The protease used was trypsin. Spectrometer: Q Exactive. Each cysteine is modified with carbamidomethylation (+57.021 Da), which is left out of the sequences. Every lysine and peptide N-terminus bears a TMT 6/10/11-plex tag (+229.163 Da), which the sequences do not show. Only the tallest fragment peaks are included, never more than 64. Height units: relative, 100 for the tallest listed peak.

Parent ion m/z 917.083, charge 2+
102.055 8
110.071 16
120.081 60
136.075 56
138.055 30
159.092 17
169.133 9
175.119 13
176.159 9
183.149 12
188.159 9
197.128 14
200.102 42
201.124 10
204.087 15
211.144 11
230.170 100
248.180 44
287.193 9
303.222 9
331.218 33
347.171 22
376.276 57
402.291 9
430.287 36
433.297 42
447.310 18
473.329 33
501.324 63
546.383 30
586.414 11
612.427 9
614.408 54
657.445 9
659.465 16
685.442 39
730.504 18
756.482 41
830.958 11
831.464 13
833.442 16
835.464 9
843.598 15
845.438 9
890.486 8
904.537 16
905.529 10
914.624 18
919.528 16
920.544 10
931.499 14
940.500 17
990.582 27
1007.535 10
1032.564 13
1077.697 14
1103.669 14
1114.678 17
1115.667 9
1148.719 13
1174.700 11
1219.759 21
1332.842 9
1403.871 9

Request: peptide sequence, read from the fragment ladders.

For the precursor at m/z 917.083 in charge state 2+, the neutral mass is 1832.151 Da.

y ladder, starting at 19.018 for water plus a proton, read from the C-terminus:
y1 376.276: +357.258 = K(+229.16)
y2 433.297: +57.021 = G
y3 546.383: +113.086 = L/I
y4 659.465: +113.082 = L/I
y5 730.504: +71.039 = A
y7 914.624: +184.120 = possibly A + L/I
y8 1077.697: +163.073 = Y
y9 1148.719: +71.022 = A
y10 1219.759: +71.040 = A
y11 1332.842: +113.083 = L/I
y12 1403.871: +71.029 = A
Mass difference, last y ion to MH+: 429.29 = possibly L/I + S, or T + V, after taking off the terminal +229.16

b series (read from the N-terminus; start 1.007, a proton):
b1 331.218: +330.211 = T with the terminal +229.16
b2 430.287: +99.069 = V
b3 501.324: +71.037 = A
b4 614.408: +113.084 = L/I
b5 685.442: +71.034 = A
b6 756.482: +71.040 = A
b8 990.582: +234.100 = possibly A + Y, or F + S, or H + P
b9 1103.669: +113.087 = L/I
b10 1174.700: +71.031 = A

From b 990.582, y 914.624 and the neutral mass: 71.04 = A

The matched sequence, TVAIAAYALALLGK, has a theoretical mass of 1832.154 Da. The steps do not tell L from I, so the letters chosen there are not shown by the ladders.

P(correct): 99%
Fragment matches:
230.170: cleaved tag
501.324: b3
376.276: y1
136.075: immonium Y
614.408: b4
433.297: y2
756.482: b6
685.442: b5
430.287: b2
331.218: b1
473.329: a3
546.383: y3
990.582: b8
1219.759: y10
914.624: y7
730.504: y5
659.465: y4
1103.669: b9
1077.697: y8
1148.719: y9
586.414: a4
1174.700: b10
303.222: a1
1403.871: y12
657.445: a5
1332.842: y11
402.291: a2